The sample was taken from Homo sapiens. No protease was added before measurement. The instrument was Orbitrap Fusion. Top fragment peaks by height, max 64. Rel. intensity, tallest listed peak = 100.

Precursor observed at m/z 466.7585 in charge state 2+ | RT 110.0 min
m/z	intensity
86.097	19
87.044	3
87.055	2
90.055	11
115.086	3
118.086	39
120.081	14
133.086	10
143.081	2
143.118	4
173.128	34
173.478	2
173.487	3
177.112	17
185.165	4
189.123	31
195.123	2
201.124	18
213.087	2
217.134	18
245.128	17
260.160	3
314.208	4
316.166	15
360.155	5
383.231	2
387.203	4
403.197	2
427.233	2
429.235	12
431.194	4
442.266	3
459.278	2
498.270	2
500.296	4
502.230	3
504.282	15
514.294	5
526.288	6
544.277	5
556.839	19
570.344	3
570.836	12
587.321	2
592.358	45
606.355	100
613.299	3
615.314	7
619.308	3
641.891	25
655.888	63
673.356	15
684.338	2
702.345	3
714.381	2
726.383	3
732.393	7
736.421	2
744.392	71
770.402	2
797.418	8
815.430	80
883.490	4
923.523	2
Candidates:
1) SLLDPFAAV (prob. 0.99)
PTMs: none; Calculated monoisotopic mass: 931.5015 Da; Precursor mass error: +1.0 ppm; Bonds covered: 7 of 8; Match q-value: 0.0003; Protein match: Dynein axonemal assembly factor 5 (DNAAF5, Q86Y56); Position in protein: 174-182; Protein's organism: Homo sapiens; Order not shown by the fragments: S1-L2
Explained peaks:
86.097,imm. L/I
115.086,int. AA-CO
118.086,y1
120.081,imm. F
143.081,int. AA
173.128,a2
189.123,y2
201.124,b2
213.087,int. DP
217.134,int. PF-CO
245.128,int. PF
260.160,y3
314.208,b3
316.166,int. PFA
360.155,int. DPF
387.203,int. PFAA
429.235,b4
431.194,int. DPFA
504.282,y5
526.288,b5
619.308,y6
673.356,b6
714.381,y7-H2O
726.383,b7-H2O
732.393,y7
744.392,b7
797.418,b8-H2O
815.430,b8